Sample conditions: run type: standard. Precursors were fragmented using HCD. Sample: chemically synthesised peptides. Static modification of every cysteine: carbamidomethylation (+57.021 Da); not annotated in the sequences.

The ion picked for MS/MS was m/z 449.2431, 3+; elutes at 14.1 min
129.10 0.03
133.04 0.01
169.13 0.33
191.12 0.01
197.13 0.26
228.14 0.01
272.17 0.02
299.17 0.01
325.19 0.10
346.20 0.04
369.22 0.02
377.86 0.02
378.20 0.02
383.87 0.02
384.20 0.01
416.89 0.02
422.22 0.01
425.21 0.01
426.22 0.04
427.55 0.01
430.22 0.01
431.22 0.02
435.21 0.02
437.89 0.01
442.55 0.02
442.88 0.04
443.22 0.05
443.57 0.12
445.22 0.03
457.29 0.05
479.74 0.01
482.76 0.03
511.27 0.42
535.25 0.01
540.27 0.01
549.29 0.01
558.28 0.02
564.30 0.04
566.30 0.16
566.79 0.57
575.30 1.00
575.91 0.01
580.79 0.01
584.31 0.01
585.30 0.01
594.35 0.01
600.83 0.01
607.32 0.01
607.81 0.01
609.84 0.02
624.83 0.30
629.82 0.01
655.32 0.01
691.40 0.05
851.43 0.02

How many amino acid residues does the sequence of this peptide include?
12 amino acid residues.

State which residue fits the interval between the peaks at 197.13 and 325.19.
Spacing 128.06 -> glutamine (Q), residue mass 128.06.

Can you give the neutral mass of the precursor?
1344.707 Da; that is (m/z − 1.00728) times 3.

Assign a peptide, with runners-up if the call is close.
PVQGLCPHGKPR
Reliability: 99%

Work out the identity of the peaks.
272.17 -> y(2) +PR, 457.29 -> y(4) +GK, 594.35 -> y(5) +H, 691.40 -> y(6) +P, 346.20 -> y(6)(2+), 851.43 -> y(7) +C, 426.22 -> y(7)(2+), 482.76 -> y(8)(2+) +L, 511.27 -> y(9)(2+) +G, 575.30 -> y(10)(2+) +Q, 383.87 -> y(10)(3+), 624.83 -> y(11)(2+) +V, 416.89 -> y(11)(3+), 197.13 -> b(2) +PV, 325.19 -> b(3) +Q, 655.32 -> b(6) +GLC, 445.22 -> b(8)(2+) +PH, 566.79 -> y(10)-NH3(2+), 169.13 -> a(2), 443.57 -> parent-NH3(3+), 228.14 -> int(VQ), 299.17 -> int(QGL), 133.04 -> Imm-C(cam)